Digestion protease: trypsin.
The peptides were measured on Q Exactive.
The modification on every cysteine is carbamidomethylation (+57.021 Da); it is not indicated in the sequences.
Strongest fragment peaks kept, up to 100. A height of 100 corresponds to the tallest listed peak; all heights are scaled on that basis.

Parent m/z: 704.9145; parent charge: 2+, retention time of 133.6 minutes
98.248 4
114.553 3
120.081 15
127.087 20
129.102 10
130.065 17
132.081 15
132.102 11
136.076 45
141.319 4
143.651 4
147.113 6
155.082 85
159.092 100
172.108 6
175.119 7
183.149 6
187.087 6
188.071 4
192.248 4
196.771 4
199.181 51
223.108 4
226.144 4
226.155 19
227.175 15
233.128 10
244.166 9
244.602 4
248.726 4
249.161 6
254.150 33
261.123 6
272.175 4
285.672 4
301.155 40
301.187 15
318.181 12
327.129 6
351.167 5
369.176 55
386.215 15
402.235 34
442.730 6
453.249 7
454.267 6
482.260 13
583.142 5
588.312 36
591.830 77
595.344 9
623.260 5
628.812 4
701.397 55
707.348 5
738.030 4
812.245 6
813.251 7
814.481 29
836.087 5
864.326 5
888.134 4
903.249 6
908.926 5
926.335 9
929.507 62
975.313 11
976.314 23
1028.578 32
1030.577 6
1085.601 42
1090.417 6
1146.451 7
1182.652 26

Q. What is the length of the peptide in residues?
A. Residue count: 13.

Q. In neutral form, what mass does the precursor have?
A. The expression (m/z − 1.00728) × 2 evaluates to 1407.814 Da.

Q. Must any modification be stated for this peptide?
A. No, none.

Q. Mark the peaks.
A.
| m/z | ion |
|---|---|
| 147.113 | y1 +K |
| 244.166 | y2 +P |
| 301.187 | y3 +G |
| 402.235 | y4 +T |
| 588.312 | y5 +W |
| 701.397 | y6 +L |
| 814.481 | y7 +I |
| 929.507 | y8 +D |
| 1028.578 | y9 +V |
| 1085.601 | y10 +G |
| 1182.652 | y11 +P |
| 591.830 | y11²⁺ |
| 227.175 | b2 +LL |
| 595.344 | b6 |
| 129.102 | y1-H2O |
| 226.155 | y2-H2O |
| 199.181 | a2 |
| 127.087 | int PG-CO |
| 155.082 | int PG |
| 254.150 | int PGV |
| 369.176 | int PGVD |
| 482.260 | int PGVDI |
| 159.092 | immonium W |

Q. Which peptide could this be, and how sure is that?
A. LLPGVDILWTGPK
Probability: 99%
Not ruled out: none found

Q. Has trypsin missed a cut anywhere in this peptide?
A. No, none.

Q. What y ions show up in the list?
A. y1, y2, y3, y4, y5, y6, y7, y8, y9, y10 and y11.

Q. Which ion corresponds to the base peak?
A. m/z 159.092, ion immonium W, the immonium ion of tryptophan.

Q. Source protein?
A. protein O-GlcNAcase (ogal, A0A8C4NZR4), residues 199 to 211.